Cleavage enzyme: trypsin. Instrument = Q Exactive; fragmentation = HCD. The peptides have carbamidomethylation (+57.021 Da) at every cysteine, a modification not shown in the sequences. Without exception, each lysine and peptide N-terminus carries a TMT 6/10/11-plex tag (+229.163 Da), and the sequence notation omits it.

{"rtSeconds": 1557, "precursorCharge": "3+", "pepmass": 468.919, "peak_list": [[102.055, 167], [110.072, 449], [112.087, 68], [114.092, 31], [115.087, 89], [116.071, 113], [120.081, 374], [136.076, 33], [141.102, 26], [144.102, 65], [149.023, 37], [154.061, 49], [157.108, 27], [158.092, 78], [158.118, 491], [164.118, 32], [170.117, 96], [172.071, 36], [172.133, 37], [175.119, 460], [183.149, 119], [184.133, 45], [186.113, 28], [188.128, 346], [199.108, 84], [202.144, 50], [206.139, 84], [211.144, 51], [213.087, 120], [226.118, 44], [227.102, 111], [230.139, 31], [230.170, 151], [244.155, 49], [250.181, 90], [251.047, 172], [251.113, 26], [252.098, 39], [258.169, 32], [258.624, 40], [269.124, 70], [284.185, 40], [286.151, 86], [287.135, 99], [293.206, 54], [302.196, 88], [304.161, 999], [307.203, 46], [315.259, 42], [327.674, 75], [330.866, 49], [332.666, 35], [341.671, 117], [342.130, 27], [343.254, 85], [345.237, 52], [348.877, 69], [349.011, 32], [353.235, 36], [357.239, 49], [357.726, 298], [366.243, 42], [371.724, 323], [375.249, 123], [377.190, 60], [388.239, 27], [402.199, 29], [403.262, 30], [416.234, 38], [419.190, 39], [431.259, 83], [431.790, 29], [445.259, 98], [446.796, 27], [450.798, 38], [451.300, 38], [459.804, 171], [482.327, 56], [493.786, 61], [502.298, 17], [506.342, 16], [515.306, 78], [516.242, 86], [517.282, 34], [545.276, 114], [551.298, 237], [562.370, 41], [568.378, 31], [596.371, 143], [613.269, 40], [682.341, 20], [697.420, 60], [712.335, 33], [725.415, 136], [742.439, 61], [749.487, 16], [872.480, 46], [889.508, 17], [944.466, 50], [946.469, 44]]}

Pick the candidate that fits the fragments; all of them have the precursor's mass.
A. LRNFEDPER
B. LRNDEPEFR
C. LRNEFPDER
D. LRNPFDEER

Answer: C
Matched b and y ions: 10 for A, 5 for B, 14 for C and 6 for D.

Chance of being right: 0.99
Annotation:
102.055 → E immonium
112.087 → R-NH3 immonium
120.081 → F immonium
157.108 → y1-H2O
158.092 → y1-NH3
175.119 → y1
230.170 → tag ion
250.181 → b2 2+
258.624 → y4 2+
286.151 → y2-H2O
287.135 → y2-NH3
304.161 → y2
307.203 → b3 2+
315.259 → a1
342.130 → internal PDE
343.254 → b1
371.724 → b4 2+
419.190 → y3
445.259 → b5 2+
482.327 → b2-NH3
493.786 → b6 2+
516.242 → y4
551.298 → b7 2+
596.371 → b3-NH3
725.415 → b4-NH3
742.439 → b4
872.480 → b5-NH3
889.508 → b5